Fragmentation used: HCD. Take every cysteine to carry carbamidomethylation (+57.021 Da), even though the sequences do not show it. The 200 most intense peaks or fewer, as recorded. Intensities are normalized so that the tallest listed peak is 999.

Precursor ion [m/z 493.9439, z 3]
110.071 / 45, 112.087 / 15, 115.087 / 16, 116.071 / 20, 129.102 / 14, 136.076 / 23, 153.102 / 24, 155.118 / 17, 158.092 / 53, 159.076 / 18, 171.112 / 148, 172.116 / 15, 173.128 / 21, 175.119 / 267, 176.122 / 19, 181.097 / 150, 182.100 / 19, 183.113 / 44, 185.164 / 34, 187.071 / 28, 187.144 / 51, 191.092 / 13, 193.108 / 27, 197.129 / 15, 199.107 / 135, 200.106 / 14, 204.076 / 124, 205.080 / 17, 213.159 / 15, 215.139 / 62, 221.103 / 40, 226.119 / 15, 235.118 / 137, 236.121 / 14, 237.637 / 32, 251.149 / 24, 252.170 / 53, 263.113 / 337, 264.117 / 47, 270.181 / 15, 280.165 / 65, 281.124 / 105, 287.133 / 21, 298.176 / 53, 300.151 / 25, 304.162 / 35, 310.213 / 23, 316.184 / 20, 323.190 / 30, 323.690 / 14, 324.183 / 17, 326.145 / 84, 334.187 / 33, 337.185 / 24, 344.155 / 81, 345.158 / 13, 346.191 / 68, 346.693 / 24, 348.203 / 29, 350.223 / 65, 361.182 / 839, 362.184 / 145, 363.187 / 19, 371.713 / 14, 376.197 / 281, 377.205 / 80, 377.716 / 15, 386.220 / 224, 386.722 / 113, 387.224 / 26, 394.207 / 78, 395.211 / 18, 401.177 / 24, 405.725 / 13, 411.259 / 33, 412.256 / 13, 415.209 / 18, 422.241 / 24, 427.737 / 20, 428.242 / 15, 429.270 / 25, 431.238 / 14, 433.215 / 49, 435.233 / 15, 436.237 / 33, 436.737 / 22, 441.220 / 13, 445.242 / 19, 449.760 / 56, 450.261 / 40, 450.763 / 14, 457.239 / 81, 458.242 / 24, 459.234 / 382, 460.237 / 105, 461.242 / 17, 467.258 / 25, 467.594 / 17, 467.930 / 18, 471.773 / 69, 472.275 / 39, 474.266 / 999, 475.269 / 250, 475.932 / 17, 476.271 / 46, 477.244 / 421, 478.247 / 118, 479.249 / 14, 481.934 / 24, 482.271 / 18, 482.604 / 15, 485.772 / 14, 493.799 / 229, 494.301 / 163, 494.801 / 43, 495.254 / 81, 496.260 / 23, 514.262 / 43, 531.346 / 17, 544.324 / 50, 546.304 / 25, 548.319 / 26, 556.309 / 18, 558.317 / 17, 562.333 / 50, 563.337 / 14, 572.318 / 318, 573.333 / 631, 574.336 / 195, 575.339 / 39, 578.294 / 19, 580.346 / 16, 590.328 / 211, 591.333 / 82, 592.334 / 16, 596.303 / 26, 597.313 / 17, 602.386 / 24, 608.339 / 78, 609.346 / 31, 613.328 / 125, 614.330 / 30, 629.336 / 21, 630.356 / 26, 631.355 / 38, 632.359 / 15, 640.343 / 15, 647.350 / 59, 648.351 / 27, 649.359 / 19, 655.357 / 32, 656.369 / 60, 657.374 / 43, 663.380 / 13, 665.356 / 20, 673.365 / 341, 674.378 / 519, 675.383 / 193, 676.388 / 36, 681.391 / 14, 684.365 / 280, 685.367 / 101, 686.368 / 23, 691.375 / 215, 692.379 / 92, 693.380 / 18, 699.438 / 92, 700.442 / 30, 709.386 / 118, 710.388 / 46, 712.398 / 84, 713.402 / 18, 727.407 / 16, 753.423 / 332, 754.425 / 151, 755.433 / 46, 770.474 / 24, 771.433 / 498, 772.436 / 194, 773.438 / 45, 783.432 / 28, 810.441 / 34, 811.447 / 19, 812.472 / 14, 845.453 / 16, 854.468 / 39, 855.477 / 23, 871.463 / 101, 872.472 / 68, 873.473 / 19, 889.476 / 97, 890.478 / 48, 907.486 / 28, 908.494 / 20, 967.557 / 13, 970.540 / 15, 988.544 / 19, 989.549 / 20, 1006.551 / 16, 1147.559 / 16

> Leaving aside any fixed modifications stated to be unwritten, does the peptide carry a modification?
Yes. Reportable: acetylation on the N-terminus.

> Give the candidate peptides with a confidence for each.
(+42.01)-THLTITPTVLGER 0.99

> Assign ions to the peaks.
y4+ 474.266
y3+ 361.182
y5+ 573.333
y6+ 674.378
y7+ 771.433
b4-H2O+ 477.244
b2-H2O+ 263.113
y7-H2O+ 753.423
b3-H2O+ 376.197
y1+ 175.119
y4+ isotope 475.269
y7++ 386.220
b6-H2O+ 691.375
b5-H2O+ 590.328
y5+ isotope 574.336
y7+ isotope 772.436
y6+ isotope 675.383
y7-H2O+ isotope 754.425
y3++ 181.097
int. LG 171.112
y3+ isotope 362.184
int. TP 199.107
b4-H2O+ isotope 478.247
b6+ 709.386
y7++ isotope 386.722
b2+ 281.124
b8-H2O+ 889.476
b6-H2O+ isotope 692.379
b5-H2O+ isotope 591.333
y3-NH3+ 344.155
y4-NH3+ 457.239
b5+ 608.339
b3+ 394.207
b6-H2O++ 346.191
int. PTV-H2O 280.165
int. LT 215.139
y6-H2O+ 656.369
y1-NH3+ 158.092
int. PTV 298.176
int. LT-CO 187.144
b8-H2O+ isotope 890.478
b2-H2O+ isotope 264.117
y4+ 2nd isotope 476.271
b6+ isotope 710.388
y7-H2O+ 2nd isotope 755.433
y7+ 2nd isotope 773.438
immonium H 110.071
y6-H2O+ isotope 657.374
y8-H2O+ 854.468
y5+ 2nd isotope 575.339
y6+ 2nd isotope 676.388
y2+ 304.162
int. VL-CO 185.164
int. PTVL 411.259
y4++ 237.637
b5+ isotope 609.346
b8+ 907.486
int. GE 187.071
y7++ 2nd isotope 387.224
int. LTIT 429.270
int. HL 251.149
y4-NH3+ isotope 458.242
b6-H2O++ isotope 346.693
y8-H2O+ isotope 855.477
y2-NH3+ 287.133
int. TIT 316.184
y8-H2O++ 427.737
b8+ isotope 908.494
b9-H2O+ isotope 989.549
a1+ 116.071
b9-H2O+ 988.544
b8-H2O++ 445.242
y3+ 2nd isotope 363.187
y1+ isotope 176.122
int. GE-CO 159.076
b6-H2O+ 2nd isotope 693.380
b3+ isotope 395.211
y5-NH3+ 556.309
b9+ 1006.551
b5-H2O+ 2nd isotope 592.334
a5+ 580.346
int. LT-H2O 197.129
int. VLG 270.181
immonium R-NH3 112.087
int. VL 213.159
y8-H2O++ isotope 428.242
int. LG isotope 172.116
b4-H2O+ 2nd isotope 479.249
a6+ 681.391
y9-H2O+ 967.557
y3-NH3+ isotope 345.158

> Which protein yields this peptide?
Sedoheptulokinase (SHPK, Q9UHJ6), residues 364 to 376.

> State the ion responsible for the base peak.
The ion y4+ gives the peak at m/z 474.266; it corresponds to the last 4 residues (LGER), charge 1+.

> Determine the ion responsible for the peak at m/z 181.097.
m/z 181.097 is due to y3++, that is, the last 3 residues (GER), charge 2+.

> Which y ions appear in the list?
y1, y2, y3, y4, y5, y6 and y7.